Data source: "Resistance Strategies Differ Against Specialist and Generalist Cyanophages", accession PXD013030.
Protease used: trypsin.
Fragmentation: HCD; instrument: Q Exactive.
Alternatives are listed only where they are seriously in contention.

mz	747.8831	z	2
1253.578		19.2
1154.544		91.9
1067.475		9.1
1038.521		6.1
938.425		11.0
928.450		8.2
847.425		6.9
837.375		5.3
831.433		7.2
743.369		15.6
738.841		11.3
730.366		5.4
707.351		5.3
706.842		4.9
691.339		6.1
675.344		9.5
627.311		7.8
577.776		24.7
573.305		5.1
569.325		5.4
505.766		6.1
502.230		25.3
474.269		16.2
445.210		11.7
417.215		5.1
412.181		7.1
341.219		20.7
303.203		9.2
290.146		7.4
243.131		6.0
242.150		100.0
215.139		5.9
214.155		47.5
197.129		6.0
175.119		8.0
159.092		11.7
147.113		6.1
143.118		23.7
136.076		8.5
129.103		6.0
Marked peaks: 175.119: y1 +R, 290.146: y2 +D, 743.369: y6, 928.450: y8 +GQ, 1154.544: y10 +PE, 577.776: y10 2+, 627.311: y11 2+ +V, 242.150: b2 +[Carbamidomethyl]-LA, 341.219: b3 +V, 831.433: b8-H2O, 143.118: a1, 214.155: a2, 197.129: int. VP, 412.181: int. PEGQ
Proposed peptide: [Carbamidomethyl]-LAVPEGQPQIDDR (65%)
Neutral mass: 1493.752 Da